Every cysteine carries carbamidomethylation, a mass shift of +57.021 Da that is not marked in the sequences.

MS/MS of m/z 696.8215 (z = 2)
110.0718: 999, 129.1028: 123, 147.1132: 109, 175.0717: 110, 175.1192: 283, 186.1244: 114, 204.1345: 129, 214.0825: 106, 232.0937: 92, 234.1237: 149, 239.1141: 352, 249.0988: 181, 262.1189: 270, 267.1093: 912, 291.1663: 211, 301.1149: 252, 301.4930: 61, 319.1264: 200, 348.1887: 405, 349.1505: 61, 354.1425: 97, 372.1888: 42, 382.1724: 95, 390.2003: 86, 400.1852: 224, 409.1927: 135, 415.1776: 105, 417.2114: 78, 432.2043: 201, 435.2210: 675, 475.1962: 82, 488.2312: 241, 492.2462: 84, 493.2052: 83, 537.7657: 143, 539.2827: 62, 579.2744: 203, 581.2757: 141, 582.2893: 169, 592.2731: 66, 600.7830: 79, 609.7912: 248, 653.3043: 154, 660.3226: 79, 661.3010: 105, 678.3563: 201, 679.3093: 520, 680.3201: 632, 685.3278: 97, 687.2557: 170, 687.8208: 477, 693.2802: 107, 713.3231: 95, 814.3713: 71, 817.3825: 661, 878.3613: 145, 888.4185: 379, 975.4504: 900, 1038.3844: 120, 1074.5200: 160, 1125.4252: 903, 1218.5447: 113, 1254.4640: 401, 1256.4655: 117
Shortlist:
1. SSGSVSAHTSSTER (almost certain)
PTMs: none
Chemical formula: C53H89N19O25
Cleavages seen: 11 of 13
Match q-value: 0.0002
From protein: Zinc finger protein 462 (ZNF462, A0A8V0YNC3)
Taxon: Gallus gallus
Neutral mass: 1391.628 Da
Residues whose order the peaks leave open: S11-E13
Ion assignments:
110.0718: 999 "immonium H", 129.1028: 123 "?", 147.1132: 109 "?", 175.0717: 110 "b2", 175.1192: 283 "y1", 186.1244: 114 "?", 204.1345: 129 "?", 214.0825: 106 "b3-18", 232.0937: 92 "b3", 234.1237: 149 "?", 239.1141: 352 "internal HT", 249.0988: 181 "?", 262.1189: 270 "?", 267.1093: 912 "?", 291.1663: 211 "?", 301.1149: 252 "b4-18", 301.4930: 61 "?", 319.1264: 200 "b4", 348.1887: 405 "?", 349.1505: 61 "?", 354.1425: 97 "?", 372.1888: 42 "?", 382.1724: 95 "?", 390.2003: 86 "?", 400.1852: 224 "b5-18", 409.1927: 135 "y7^2", 415.1776: 105 "?", 417.2114: 78 "?", 432.2043: 201 "?", 435.2210: 675 "?", 475.1962: 82 "?", 488.2312: 241 "y9^2", 492.2462: 84 "y4", 493.2052: 83 "?", 537.7657: 143 "y10^2", 539.2827: 62 "?", 579.2744: 203 "y5", 581.2757: 141 "y11^2", 582.2893: 169 "?", 592.2731: 66 "?", 600.7830: 79 "y12-18^2", 609.7912: 248 "y12^2", 653.3043: 154 "y13^2", 660.3226: 79 "?", 661.3010: 105 "?", 678.3563: 201 "?", 679.3093: 520 "?", 680.3201: 632 "y6", 685.3278: 97 "a8", 687.2557: 170 "?", 687.8208: 477 "prec-18^2", 693.2802: 107 "?", 713.3231: 95 "b8", 814.3713: 71 "b9", 817.3825: 661 "y7", 878.3613: 145 "?", 888.4185: 379 "y8", 975.4504: 900 "y9", 1038.3844: 120 "?", 1074.5200: 160 "y10", 1125.4252: 903 "?", 1218.5447: 113 "?", 1254.4640: 401 "?", 1256.4655: 117 "?"
Probably co-isolated: HESCGQCTPCR [z=2] - b2 267.1093, b3 354.1425, y3 432.2043, y5 693.2802, y7 878.3613, y9 1125.4252, y10 1254.4640

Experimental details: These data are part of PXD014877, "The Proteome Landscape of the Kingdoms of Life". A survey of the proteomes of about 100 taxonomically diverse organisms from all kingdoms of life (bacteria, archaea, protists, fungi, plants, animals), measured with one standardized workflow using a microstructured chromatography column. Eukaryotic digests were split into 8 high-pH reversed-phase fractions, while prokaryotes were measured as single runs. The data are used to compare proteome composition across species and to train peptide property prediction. Sample conditions: organism: Gallus gallus; fraction: high-pH fraction 7. Digestion of the proteins employed trypsin. Recorded with HCD fragmentation (instrument: Q Exactive).